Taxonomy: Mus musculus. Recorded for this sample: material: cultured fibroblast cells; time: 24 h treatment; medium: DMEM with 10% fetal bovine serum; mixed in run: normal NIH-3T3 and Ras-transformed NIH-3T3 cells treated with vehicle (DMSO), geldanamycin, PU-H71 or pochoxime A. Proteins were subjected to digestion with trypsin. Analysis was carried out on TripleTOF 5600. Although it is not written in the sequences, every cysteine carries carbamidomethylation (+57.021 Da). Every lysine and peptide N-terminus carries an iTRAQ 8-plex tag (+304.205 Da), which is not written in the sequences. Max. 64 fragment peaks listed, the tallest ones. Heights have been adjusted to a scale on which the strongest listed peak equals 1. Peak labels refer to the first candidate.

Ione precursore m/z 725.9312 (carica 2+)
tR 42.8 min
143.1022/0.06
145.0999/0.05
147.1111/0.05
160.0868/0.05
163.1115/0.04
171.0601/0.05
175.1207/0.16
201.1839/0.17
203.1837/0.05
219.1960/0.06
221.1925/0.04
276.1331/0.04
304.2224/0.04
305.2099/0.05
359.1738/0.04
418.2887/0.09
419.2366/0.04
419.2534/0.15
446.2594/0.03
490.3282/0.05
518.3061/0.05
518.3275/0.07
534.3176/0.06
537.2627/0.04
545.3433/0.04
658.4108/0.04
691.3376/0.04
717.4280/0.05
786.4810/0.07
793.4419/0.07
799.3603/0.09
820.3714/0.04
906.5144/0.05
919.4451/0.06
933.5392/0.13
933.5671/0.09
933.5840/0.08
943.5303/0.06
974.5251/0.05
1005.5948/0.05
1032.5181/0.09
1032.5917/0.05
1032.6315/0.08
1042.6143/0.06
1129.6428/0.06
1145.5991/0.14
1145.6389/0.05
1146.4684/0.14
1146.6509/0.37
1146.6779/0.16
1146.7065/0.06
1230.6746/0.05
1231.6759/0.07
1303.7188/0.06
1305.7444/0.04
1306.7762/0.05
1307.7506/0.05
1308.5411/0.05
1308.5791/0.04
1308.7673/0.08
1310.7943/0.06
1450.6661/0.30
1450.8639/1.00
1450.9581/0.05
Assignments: 175.1207 [y1]; 545.3433 [y5]; 786.4810 [y7]; 933.5392 [y8]; 1032.6315 [y9]; 419.2534 [b1]; 518.3275 [b2]; 793.4419 [b4]; 1005.5948 [b6]; 490.3282 [a2]; 717.4280 [precursor-NH3++]; 1450.8639 [precursor]; 305.2099 [cleaved tag]
Best candidate: NVFQLVATVR
Confidence in the match: 99%
Modifications: only the fixed ones
Precursor error: -9.1 ppm
Intensity explained: 35%
Bonds covered: 7 of 9
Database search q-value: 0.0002
Stretches of unproven order: A7-V9